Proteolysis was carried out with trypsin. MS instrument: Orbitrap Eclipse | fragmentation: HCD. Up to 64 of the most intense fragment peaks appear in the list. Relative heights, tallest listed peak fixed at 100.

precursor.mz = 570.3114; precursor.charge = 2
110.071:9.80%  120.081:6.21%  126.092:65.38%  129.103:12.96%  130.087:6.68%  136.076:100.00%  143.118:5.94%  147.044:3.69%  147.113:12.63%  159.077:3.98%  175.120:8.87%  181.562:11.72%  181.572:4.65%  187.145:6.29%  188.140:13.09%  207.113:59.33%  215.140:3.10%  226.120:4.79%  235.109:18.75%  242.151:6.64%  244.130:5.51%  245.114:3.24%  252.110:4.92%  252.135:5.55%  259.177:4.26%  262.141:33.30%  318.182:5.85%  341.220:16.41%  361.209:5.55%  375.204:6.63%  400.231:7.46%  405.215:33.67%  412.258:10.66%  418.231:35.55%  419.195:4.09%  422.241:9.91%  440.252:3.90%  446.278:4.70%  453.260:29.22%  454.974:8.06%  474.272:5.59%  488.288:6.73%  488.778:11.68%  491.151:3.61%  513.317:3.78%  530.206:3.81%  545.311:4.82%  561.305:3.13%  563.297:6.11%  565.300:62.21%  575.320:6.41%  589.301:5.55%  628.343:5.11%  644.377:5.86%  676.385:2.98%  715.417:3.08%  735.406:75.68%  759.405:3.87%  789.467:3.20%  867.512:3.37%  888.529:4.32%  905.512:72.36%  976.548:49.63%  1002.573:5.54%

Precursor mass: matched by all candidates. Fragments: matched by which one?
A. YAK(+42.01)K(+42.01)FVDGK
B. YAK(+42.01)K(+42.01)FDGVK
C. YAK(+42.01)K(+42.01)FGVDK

Candidate C, YAK(+42.01)K(+42.01)FGVDK.

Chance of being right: 90%
Peak assignments:
120.081 immonium F
126.092 immonium K(ac)-NH3
129.103 y1-H2O
130.087 y1-NH3
136.076 immonium Y
143.118 immonium K(ac)
147.113 y1
207.113 a2
235.109 b2
242.151 int(AK(+42.01))
244.130 y2-H2O
245.114 y2-NH3
262.141 y2
318.182 int(K(+42.01)F)
341.220 int(K(+42.01)K(+42.01))
361.209 y3
375.204 int(K(+42.01)FG)
405.215 b3
412.258 int(AK(+42.01)K(+42.01))
418.231 y4
419.195 int(FGVD)
453.260 y7^2
474.272 int(K(+42.01)FGV)
488.288 int(K(+42.01)K(+42.01)F)
488.778 y8^2
545.311 int(K(+42.01)K(+42.01)FG)
561.305 p-H2O^2
565.300 y5
575.320 b4
735.406 y6
905.512 y7
976.548 y8